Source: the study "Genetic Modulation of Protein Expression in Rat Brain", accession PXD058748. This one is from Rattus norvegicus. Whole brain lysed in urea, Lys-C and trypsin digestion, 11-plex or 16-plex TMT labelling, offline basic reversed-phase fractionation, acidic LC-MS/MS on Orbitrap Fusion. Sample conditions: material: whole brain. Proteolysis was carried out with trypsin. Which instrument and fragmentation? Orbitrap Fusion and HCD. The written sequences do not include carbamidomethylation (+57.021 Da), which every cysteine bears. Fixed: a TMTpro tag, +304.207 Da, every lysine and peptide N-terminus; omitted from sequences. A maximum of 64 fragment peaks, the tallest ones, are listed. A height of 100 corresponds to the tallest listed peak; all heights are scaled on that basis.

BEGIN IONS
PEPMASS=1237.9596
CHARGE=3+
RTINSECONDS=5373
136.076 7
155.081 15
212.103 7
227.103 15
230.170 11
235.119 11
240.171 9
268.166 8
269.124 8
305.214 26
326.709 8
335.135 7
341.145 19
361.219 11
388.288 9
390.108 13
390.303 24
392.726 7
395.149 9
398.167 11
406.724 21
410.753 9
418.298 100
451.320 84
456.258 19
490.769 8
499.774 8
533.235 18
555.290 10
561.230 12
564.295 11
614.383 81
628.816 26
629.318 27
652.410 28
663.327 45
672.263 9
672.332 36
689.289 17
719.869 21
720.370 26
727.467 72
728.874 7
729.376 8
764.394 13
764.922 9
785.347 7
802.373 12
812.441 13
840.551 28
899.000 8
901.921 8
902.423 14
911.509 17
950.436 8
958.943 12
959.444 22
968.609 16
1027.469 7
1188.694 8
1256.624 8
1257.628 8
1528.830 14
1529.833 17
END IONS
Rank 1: LPHCVSEESLACDNPGLPENGYQILYK, probability 0.99
Modified residues: only the fixed ones; Theoretical neutral mass: 3710.8570 Da; Precursor error: +0.0 ppm; Protein's organism: Rattus norvegicus; Order not shown by the fragments: P2-H3, C12-D13, P15-L17, P18-N20, G21-Y22
Labelled peaks:
136.076  immonium Y
155.081  internal PG
212.103  internal NP
227.103  internal PE
235.119  internal PH
268.166  internal PGL
269.124  internal NPG
305.214  intact tag
326.709  b3++
335.135  internal NGY
341.145  internal PEN
390.108  internal CDN
390.303  a1+
395.149  internal PHC
398.167  internal PENG
406.724  b4++
418.298  b1+
451.320  y1+
456.258  b5++
490.769  b6-H2O++
499.774  b6++
555.290  b7-H2O++
561.230  internal PENGY
564.295  b7++
614.383  y2+
628.816  b8++
629.318  b8++ 13C
652.410  b3+
663.327  b9-H2O++
672.332  b9++
689.289  internal PENGYQ
719.869  b10-H2O++
720.370  b10-H2O++ 13C
727.467  y3+
728.874  b10++
729.376  b10++ 13C
764.394  b11++
764.922  y10++
812.441  b4+
840.551  y4+
901.921  b13++
902.423  b13++ 13C
911.509  b5+
950.436  b14-NH3++
958.943  b14++
959.444  b14++ 13C
968.609  y5+
1027.469  b16-NH3++
1188.694  y7+
1256.624  b8+
1257.628  b8+ 13C
1528.830  y10+
1529.833  y10+ 13C